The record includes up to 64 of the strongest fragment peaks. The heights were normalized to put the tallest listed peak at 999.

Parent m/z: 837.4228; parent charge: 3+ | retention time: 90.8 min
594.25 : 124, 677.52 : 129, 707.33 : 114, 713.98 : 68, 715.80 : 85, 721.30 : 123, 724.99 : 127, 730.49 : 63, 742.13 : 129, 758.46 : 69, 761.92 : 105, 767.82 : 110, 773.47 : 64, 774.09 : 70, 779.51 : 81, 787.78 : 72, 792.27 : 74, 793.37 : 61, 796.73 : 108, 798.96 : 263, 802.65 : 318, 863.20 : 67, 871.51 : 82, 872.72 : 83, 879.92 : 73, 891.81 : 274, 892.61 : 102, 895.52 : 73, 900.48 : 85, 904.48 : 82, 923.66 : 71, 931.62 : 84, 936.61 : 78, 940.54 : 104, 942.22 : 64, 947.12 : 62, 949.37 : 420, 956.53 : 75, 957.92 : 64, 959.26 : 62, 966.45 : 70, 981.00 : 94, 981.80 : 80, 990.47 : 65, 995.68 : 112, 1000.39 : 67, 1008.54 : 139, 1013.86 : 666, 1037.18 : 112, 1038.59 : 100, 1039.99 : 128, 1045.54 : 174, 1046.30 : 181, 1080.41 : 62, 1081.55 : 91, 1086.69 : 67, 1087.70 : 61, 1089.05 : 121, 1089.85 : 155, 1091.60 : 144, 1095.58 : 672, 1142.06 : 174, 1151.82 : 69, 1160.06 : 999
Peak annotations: b12^2 677.52; b7 758.46; b20^3 802.65; b8 871.51; b15^2 891.81; b16^2 949.37; b17^2 1013.86; y19^2 1142.06; b19^2 1160.06
Call: DLTGSQRIKKILQNWDEYESS [very likely, 90%]
Elemental formula: C109H172N30O38
Calculated monoisotopic mass: 2509.2449 Da
Precursor error: +0.7 ppm
Explained intensity: 35%
Bond coverage: 9 of 20
Protein match: Fatty acid synthase subunit beta (fas1, Q9UUG0)
Residues: 2053-2073
Species: Schizosaccharomyces pombe
Neutral mass: 2509.247 Da

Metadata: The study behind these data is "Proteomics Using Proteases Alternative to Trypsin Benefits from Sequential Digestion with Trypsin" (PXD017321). Sample from Schizosaccharomyces pombe OY26. Conditions of this sample: strain: oy26; material: whole cell lysate; extract: in-gel digest with AspN. The protease used was Asp-N. The spectra come from LTQ Orbitrap Elite, and fragmentation was by CID. Fragments were measured at unit resolution, so match them within 0.5 m/z.